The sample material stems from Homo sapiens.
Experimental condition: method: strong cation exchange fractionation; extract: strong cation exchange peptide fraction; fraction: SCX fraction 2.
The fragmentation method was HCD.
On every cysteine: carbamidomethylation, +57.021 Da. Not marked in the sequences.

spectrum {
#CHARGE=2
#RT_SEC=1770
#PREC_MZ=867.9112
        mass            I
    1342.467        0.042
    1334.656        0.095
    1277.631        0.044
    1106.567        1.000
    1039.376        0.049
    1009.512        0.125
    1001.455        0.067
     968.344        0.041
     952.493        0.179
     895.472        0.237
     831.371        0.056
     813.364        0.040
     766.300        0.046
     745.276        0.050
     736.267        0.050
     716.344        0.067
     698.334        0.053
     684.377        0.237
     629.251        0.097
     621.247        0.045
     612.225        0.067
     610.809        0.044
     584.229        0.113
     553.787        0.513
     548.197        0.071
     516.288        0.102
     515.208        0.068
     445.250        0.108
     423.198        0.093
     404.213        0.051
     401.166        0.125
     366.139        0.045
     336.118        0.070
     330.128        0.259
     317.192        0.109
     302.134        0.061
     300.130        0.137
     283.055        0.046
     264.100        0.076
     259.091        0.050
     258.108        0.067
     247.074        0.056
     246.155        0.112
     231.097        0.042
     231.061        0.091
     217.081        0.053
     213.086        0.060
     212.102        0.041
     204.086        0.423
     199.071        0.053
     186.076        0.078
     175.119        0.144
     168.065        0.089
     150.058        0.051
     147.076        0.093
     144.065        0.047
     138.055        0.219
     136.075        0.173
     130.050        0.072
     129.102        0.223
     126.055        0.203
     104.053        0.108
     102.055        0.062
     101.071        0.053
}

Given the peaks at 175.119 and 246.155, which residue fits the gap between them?
Gap of 71.036 observed, consistent with residue mass 71.037 for alanine (A).

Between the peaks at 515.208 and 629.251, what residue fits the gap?
Observed 114.043, residue mass 114.043, matched to asparagine (N).

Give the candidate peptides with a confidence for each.
DDVAGGNPGGPNPAAQAAR
Probability: 99%

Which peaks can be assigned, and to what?
  101.07 immonium Q
  175.12 y1
  212.10 int NP
  231.06 b2
  246.16 y2
  300.13 int AGGN
  302.13 a3
  317.19 y3
  330.13 b3
  401.17 b4
  423.20 int PGGPN
  445.25 y4
  515.21 b6
  516.29 y5
  553.79 y12++
  610.81 y13++
  612.23 b7-NH3
  629.25 b7
  684.38 y7
  766.30 b9-NH3
  895.47 y9
  952.49 y10
  1009.51 y11
  1106.57 y12
  1277.63 y14
  1334.66 y15